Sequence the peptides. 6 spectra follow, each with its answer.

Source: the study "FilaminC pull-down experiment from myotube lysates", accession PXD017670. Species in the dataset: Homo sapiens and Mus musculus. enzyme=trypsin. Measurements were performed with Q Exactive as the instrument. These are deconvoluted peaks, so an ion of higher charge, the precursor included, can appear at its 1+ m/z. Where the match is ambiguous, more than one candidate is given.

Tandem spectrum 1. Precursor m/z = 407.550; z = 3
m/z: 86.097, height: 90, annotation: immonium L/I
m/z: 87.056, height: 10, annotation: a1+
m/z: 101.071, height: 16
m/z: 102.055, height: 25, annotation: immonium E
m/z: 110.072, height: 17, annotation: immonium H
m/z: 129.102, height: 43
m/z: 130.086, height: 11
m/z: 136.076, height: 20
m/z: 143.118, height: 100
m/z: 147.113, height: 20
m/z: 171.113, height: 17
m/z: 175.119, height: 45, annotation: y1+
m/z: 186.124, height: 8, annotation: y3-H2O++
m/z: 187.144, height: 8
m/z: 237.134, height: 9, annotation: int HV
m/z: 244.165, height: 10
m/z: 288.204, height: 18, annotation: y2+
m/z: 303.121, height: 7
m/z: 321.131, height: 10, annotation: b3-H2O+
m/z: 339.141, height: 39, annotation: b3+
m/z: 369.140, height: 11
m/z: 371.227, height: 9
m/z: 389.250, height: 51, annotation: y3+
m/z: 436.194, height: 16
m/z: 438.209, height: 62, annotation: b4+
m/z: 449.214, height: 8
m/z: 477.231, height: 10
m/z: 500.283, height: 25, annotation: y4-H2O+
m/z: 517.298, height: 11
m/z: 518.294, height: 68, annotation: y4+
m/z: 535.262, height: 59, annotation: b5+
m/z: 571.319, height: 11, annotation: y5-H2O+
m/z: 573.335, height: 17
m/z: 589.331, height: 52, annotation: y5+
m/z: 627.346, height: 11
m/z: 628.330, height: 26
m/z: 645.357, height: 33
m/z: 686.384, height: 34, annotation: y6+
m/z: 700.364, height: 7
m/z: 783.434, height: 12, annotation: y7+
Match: NSHVPPAETIR (confident, 99%)
Intensity explained: 61%; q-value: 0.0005; Precursor neutral mass: 1219.628 Da; Residues the ladder does not order: N1-H3

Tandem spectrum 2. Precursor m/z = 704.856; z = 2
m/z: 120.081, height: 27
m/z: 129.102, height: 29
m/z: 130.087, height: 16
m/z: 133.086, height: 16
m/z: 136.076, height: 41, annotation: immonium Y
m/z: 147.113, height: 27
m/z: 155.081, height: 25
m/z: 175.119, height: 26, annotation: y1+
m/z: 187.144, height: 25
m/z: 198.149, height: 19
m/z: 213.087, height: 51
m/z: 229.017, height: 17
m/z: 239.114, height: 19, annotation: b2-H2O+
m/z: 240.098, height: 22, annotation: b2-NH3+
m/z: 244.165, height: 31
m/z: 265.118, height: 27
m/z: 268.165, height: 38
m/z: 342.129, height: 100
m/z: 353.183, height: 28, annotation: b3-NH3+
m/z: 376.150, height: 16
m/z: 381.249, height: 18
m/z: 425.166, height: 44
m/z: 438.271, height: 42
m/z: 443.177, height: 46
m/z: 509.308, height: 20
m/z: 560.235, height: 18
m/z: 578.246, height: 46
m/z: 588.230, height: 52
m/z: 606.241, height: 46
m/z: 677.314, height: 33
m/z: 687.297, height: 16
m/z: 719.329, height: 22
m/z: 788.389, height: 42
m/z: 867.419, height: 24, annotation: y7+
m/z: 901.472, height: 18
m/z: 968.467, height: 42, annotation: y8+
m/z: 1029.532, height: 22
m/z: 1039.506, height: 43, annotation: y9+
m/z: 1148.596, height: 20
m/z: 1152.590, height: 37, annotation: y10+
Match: QQLATSVDDYLR (probable, 90%)
Intensity explained: 23%; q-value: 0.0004; Precursor neutral mass: 1407.697 Da; Residues the ladder does not order: S6-L11

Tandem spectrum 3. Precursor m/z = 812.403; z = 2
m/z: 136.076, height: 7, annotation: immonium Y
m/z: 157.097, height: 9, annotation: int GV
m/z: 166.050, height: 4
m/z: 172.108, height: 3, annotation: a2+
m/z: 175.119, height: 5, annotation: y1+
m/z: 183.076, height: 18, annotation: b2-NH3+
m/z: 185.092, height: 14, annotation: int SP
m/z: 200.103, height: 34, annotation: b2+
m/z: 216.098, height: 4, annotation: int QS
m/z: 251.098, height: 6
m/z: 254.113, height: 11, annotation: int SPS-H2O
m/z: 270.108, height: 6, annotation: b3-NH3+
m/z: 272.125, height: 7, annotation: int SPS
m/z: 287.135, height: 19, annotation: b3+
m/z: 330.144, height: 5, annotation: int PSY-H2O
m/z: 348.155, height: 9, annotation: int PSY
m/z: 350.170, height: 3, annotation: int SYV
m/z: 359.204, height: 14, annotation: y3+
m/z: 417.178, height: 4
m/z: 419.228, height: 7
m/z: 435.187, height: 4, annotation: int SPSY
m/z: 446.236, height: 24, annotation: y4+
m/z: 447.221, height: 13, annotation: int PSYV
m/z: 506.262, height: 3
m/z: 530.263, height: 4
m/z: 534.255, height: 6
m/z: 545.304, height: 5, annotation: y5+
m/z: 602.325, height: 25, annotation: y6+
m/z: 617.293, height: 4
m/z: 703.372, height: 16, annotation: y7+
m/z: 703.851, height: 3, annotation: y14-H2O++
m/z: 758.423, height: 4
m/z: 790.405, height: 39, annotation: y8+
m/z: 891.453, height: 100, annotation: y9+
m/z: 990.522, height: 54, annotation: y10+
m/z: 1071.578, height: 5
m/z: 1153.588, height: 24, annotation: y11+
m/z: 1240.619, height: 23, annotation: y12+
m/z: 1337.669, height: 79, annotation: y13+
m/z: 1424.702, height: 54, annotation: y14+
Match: AQSPSYVTSTGVSPSR (confident, 99%)
Intensity explained: 93%; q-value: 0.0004; Precursor neutral mass: 1622.791 Da; Residues the ladder does not order: A1-Q2, P14-S15

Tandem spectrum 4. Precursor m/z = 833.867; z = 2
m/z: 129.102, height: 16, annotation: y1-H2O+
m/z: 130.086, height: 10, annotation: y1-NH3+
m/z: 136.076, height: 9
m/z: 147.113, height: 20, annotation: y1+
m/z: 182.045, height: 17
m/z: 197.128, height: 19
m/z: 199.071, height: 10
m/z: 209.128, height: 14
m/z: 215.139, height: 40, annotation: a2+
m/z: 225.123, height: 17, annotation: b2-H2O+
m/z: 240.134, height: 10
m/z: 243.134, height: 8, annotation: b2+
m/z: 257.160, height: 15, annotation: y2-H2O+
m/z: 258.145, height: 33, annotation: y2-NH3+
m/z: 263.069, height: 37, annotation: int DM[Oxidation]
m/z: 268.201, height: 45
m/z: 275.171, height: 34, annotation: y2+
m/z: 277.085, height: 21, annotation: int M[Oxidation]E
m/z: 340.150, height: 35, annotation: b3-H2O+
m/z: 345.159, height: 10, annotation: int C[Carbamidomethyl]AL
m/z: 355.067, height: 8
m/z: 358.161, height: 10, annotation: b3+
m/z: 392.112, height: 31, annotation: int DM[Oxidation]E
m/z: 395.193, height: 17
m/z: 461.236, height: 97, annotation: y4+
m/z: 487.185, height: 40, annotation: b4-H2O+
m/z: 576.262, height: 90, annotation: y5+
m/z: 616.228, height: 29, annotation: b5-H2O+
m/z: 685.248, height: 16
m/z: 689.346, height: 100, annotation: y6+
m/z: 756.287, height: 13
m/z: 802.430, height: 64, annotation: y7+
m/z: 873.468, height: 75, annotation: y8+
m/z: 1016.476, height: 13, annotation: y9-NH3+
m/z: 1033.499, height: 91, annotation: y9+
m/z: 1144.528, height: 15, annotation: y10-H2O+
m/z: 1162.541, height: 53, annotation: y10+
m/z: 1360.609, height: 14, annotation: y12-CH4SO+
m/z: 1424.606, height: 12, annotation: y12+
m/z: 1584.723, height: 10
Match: ELDM[Oxidation]EC[Carbamidomethyl]ALLDGEQK (confident, 99%)
Intensity explained: 85%; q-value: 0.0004; Precursor neutral mass: 1665.719 Da; Residues the ladder does not order: E1-L2, G11-E12

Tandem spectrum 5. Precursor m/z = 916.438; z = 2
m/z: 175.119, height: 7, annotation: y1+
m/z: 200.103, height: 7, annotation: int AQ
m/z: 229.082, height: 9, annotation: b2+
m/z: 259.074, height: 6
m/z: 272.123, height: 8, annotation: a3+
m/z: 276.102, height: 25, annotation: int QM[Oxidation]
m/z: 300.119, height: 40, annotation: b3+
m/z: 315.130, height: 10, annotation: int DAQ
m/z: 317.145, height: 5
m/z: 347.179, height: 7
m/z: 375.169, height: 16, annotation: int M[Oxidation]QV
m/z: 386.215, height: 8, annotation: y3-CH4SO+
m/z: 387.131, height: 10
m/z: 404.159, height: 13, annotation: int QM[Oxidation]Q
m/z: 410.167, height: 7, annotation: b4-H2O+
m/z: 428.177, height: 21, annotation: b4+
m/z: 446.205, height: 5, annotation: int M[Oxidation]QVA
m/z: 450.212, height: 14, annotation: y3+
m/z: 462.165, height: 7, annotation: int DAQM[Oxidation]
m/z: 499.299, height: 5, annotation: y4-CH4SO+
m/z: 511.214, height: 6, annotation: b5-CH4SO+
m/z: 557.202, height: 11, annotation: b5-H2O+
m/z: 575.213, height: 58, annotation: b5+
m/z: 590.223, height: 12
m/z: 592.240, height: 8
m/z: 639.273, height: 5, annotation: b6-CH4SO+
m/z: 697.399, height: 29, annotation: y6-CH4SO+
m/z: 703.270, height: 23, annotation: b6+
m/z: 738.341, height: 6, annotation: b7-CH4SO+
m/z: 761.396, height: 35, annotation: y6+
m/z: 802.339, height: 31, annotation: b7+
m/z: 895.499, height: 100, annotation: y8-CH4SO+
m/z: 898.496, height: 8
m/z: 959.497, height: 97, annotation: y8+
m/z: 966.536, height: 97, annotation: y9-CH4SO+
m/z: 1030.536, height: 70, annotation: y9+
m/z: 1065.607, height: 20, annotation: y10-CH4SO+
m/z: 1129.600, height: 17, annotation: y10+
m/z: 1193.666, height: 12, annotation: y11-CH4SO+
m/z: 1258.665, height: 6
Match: [Acetyl]-ADAQM[Oxidation]QVAPTPTIQM[Oxidation]R (confident, 99%)
Intensity explained: 93%; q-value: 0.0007; Precursor neutral mass: 1830.861 Da; Residues the ladder does not order: A1-D2, P9-T10, P11-I13, Q14-M15

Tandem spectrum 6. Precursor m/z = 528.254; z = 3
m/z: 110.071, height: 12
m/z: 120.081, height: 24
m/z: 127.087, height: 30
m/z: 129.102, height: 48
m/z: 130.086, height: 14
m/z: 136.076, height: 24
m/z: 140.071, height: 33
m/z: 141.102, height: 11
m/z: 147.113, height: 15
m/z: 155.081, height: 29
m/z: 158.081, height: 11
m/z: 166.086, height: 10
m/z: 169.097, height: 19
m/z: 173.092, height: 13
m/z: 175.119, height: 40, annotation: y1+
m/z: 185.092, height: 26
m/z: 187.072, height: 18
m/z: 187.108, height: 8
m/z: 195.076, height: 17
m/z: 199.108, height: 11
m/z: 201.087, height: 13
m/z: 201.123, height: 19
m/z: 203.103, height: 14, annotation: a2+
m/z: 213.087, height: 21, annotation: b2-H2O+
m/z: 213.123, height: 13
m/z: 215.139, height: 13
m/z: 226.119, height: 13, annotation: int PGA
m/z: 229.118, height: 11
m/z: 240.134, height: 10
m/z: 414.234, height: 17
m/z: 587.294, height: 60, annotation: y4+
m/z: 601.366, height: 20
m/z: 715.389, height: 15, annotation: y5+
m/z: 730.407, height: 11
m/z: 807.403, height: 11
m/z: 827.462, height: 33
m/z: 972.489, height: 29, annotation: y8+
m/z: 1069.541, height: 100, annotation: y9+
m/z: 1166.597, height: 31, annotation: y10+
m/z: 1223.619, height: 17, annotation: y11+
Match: ETEGPPGAEKPWER (confident, 99%)
Intensity explained: 38%; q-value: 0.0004; Precursor neutral mass: 1581.740 Da; Residues the ladder does not order: E1-E3, G7-E9, P11-E13